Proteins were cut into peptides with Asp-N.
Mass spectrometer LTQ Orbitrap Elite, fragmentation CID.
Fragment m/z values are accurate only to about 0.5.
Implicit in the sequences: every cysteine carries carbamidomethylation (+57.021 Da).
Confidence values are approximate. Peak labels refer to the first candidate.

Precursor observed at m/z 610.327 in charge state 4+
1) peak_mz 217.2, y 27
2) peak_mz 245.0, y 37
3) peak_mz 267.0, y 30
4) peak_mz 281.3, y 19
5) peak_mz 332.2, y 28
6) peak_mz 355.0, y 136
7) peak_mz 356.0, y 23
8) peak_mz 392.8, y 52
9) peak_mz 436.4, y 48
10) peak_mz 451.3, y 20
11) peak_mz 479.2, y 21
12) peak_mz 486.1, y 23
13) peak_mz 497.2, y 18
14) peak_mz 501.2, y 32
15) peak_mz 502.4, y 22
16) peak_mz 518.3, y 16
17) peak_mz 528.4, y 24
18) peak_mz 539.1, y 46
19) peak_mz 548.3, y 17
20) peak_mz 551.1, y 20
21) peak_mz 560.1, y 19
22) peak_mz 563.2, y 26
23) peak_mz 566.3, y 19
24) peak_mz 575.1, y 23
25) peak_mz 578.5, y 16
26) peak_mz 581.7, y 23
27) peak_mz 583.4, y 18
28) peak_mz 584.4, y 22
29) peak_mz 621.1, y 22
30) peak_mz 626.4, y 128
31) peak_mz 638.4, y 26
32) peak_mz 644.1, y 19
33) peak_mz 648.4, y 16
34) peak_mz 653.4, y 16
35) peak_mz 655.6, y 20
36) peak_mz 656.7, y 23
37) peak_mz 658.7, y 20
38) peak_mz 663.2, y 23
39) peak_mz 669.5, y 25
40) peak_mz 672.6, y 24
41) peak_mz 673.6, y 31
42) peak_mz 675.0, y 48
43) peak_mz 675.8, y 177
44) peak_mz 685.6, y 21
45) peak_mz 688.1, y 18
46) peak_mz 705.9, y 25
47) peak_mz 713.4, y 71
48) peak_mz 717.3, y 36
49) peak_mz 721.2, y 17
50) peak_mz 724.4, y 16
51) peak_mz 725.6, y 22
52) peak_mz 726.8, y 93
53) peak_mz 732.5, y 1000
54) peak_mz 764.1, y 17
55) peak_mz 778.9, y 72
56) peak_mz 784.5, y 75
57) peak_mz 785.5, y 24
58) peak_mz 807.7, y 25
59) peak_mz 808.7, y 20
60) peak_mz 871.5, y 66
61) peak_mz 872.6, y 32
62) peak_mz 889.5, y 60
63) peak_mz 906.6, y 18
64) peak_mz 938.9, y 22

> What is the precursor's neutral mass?
A neutral mass of 2437.279 Da follows from (m/z − 1.00728) × 4.

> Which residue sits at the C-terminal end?
The residue is lysine (K).

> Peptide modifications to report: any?
The answer is no.

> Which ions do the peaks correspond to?
y20 3+ = 732.5; y17 3+ = 626.4; y9 = 871.5; b2 = 245.0; y9 iso1 = 872.6; y3 = 332.2; b5 = 563.2

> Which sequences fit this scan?
1. DEGNFVYLRLNFVSPGQIGGKK - 99%

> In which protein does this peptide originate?
FACT complex subunit spt16 (spt16, O94267), residues 572 to 593.